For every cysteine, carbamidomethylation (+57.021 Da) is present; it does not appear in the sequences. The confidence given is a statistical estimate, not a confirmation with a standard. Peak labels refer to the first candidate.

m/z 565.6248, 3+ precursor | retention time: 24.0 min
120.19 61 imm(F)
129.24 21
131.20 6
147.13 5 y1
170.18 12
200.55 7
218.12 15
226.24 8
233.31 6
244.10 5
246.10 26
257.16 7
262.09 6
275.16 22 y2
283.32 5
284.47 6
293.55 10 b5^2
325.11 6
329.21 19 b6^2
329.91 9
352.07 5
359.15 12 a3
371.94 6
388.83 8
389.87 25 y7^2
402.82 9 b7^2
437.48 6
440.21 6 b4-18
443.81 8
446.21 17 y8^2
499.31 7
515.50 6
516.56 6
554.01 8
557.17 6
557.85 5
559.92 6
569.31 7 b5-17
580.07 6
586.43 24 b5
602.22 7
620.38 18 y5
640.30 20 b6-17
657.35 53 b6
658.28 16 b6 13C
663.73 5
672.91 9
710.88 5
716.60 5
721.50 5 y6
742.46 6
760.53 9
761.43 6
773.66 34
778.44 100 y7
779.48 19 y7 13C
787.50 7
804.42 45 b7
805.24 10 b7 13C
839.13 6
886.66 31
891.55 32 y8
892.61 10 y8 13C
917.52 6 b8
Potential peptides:
1. KEEAQAFLGTTEDKK | very high, 99%
Mods: none | Elemental formula: C73H119N19O27 | Share of listed intensity explained: 61% | Cleavages seen: 8 of 14 | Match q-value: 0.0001 | Observed mass: 1693.853 Da

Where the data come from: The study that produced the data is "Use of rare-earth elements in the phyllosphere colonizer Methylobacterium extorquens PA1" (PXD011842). Organism: Methylorubrum extorquens PA1. The sample: strain: PA1; material: bacterial cells. Digestion was done with trypsin. The fragmentation method was HCD, and the measurements were made on Orbitrap Fusion. Fragment masses are of low resolution, good to about 0.5 m/z.